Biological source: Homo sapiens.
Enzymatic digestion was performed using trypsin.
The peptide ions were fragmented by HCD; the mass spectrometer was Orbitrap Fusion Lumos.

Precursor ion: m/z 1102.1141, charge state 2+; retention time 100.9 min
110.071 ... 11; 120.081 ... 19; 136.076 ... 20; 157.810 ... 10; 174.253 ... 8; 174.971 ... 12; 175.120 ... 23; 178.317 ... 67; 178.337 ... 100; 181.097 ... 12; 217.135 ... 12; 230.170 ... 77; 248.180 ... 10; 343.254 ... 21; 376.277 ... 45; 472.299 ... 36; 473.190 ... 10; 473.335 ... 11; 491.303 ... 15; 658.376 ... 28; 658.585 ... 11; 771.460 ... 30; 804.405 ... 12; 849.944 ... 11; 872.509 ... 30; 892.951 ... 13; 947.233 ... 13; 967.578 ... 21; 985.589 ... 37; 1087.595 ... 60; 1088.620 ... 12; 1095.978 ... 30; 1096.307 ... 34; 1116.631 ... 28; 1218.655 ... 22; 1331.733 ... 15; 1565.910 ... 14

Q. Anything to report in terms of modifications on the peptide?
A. Yes. What should be reported: a TMT 6/10/11-plex tag on the N-terminus and a TMT 6/10/11-plex tag on K15.

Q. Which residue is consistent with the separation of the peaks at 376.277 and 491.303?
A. Between the peaks lies a gap of 115.026, matching aspartate (D), for which the residue mass is 115.027.

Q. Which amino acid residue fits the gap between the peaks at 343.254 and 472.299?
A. The observed gap, 129.045, agrees with the residue mass of glutamate (E), 129.043.

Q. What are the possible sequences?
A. [TMT6plex]-LEWLTLMPNASNLDK[TMT6plex]
Confidence: almost certain

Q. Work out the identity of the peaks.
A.
376.277,y_1 +K[TMT6plex]
491.303,y_2 +D
1087.595,y_8
1331.733,y_10 +LM
343.254,b_1 +[TMT6plex]-L
472.299,b_2 +E
658.376,b_3 +W
771.460,b_4 +L
872.509,b_5 +T
985.589,b_6 +L
1116.631,b_7 +M
967.578,b_6-H2O
230.170,cleaved tag

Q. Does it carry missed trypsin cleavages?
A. None were missed.

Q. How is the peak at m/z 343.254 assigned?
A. The signal at m/z 343.254 corresponds to b_1, namely the first residue (L), charge 1+.

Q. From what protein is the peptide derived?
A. Extended synaptotagmin-2 (ESYT2, A0FGR8), residues 503 to 517.

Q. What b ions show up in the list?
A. b1, b2, b3, b4, b5, b6 and b7.